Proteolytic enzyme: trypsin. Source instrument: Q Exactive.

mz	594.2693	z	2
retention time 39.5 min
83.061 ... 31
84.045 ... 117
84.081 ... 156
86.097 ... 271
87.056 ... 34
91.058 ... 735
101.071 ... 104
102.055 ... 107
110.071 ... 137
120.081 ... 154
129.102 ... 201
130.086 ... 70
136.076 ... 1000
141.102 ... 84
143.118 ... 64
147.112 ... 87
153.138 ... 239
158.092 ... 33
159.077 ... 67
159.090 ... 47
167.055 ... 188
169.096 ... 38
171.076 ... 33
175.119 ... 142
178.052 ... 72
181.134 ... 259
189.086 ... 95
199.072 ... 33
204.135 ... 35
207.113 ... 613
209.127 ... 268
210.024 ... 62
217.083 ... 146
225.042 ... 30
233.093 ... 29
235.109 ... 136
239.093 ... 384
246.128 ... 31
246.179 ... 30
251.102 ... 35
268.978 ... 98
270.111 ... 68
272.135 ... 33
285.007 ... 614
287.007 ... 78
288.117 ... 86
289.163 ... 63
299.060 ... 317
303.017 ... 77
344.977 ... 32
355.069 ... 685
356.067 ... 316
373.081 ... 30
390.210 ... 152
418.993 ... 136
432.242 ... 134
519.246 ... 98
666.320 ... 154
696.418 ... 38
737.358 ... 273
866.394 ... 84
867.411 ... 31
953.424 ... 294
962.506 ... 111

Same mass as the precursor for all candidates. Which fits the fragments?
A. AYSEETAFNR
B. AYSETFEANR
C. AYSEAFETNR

Candidate C, AYSEAFETNR. In terms of matched b and y ions, the counts are 6 for A, 6 for B and 9 for C.

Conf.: 0.99
Peak annotations:
* 136.076 = immonium Y
* 207.113 = a2
* 953.424 = y8
* 737.358 = y6
* 666.320 = y5
* 120.081 = immonium F
* 390.210 = y3
* 175.119 = y1
* 235.109 = b2
* 84.045 = immonium E-H2O
* 102.055 = immonium E
* 519.246 = y4
* 288.117 = internal SEA
* 866.394 = y7
* 270.111 = internal SEA-H2O
* 289.163 = y2
* 87.056 = immonium N
* 158.092 = y1-NH3
* 272.135 = y2-NH3